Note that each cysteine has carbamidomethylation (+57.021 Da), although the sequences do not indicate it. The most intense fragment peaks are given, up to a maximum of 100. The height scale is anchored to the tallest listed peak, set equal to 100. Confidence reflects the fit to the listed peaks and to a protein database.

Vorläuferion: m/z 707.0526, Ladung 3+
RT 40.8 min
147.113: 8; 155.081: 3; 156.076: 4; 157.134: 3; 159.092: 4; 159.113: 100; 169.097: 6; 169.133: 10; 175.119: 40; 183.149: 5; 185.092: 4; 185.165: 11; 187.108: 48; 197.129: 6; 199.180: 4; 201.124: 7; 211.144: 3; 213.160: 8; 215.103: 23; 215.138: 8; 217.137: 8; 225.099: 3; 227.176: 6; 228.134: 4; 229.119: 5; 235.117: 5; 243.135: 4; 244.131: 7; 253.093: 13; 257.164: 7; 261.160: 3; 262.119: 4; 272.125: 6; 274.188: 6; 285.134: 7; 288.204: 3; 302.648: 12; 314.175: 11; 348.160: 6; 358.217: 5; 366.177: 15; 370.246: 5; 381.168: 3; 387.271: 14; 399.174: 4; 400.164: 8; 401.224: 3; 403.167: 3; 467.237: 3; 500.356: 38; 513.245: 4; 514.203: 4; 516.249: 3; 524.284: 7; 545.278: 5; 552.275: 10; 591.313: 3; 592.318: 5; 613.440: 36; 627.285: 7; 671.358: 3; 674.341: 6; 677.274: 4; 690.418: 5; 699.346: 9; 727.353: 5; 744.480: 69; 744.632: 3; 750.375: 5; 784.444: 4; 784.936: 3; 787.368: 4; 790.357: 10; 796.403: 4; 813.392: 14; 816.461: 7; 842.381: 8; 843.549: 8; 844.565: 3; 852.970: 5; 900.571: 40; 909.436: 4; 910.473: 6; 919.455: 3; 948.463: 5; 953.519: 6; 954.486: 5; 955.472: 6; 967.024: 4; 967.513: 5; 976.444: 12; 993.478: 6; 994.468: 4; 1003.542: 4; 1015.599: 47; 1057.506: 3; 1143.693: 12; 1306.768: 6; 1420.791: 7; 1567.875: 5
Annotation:
- y1 +R, 175.119
- y2 +V, 274.188
- y3 +I, 387.271
- y4 +I, 500.356
- y5 +I, 613.440
- y6 +M, 744.480
- y7 +V, 843.549
- y8 +G, 900.571
- y9 +D, 1015.599
- y10 +K, 1143.693
- y11 +Y, 1306.768
- y12 +N, 1420.791
- y13 +F, 1567.875
- y13++, 784.444
- y14++ +H, 852.970
- y15++ +D, 910.473
- y16++ +L, 967.024
- b2 +SV, 187.108
- b5 +LDH, 552.275
- b6 +F, 699.346
- b7 +N, 813.392
- b8 +Y, 976.444
- y2-NH3, 257.164
- y3-NH3, 370.246
- b2-H2O, 169.097
- a2, 159.113
- a5, 524.284
- a8, 948.463
- int VL-CO, 185.165
- int II-CO, 199.180
- int LD-CO, 201.124
- int VL, 213.160
- int DH-CO, 225.099
- int II, 227.176
- int LD, 229.119
- int KD, 244.131
- int DH, 253.093
- int FN, 262.119
- int DGV, 272.125
- int HF, 285.134
- int MII, 358.217
- int LDH, 366.177
- int DHF, 400.164
- int GVMI, 401.224
- int DGVM, 403.167
- int LDHF, 513.245
- int DHFN, 514.203
Candidates, best first:
- SVLDHFNYKDGVMIIIVR | 0.99
Error: +3.0 ppm | Matched intensity: 71% | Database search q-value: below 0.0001 | Source protein: Protein disulfide-isomerase (EmuJ_000094600, A0A087VY02) | Location: 186-203 | Species: Echinococcus multilocularis | Order taken from the database: S1-V2

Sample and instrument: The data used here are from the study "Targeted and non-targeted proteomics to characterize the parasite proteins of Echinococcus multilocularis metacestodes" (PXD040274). Sample species: Echinococcus multilocularis. The sample: material: metacestode vesicle tissue; method: nanoLC C18, Q Exactive, data-dependent label-free. Peptides were produced with trypsin as the protease. Fragmentation mode: HCD.